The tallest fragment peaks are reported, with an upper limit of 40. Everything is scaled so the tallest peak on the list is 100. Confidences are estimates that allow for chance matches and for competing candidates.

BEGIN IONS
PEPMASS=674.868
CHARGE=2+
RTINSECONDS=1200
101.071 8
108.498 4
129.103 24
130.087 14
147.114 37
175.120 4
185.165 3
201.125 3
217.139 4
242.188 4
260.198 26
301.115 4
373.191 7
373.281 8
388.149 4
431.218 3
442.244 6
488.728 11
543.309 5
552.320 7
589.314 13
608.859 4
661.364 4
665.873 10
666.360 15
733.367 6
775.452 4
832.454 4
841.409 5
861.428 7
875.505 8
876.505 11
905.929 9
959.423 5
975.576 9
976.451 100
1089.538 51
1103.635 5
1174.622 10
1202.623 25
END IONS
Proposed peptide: RGEVFSGQDIIK [near certain]
Modified residues: none
Monoisotopic mass: 1347.7147 Da
Explained intensity: 78%
Order not shown by the fragments: R1-V4, S6-G7
Assigned peaks: b9 at 976.451, b10 at 1089.538, y1 at 147.114, y2 at 260.198, b11 at 1202.623, y1-H2O at 129.103, precursor-NH3^2 at 666.360, y1-NH3 at 130.087, b5 at 589.314, b9^2 at 488.728, y11-H2O at 1174.622, y3 at 373.281, immonium Q at 101.071, b8 at 861.428, b7 at 733.367, b4 at 442.244, b9-NH3 at 959.423, int(SGQD) at 388.149, int(GQD) at 301.115, y2-H2O at 242.188, b8^2 at 431.218

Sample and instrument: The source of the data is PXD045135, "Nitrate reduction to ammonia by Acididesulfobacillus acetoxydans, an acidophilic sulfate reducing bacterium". The sample was obtained from Acididesulfobacillus acetoxydans. Sample details: strain: DSM 29876; material: cells; medium: anoxic basal medium with glycerol and yeast extract; time: mid-exponential phase; treatment: sulfate as electron acceptor (20 mM sulfate). The proteins were cleaved with trypsin. The spectra come from Orbitrap Exploris 480, and fragmentation was by HCD.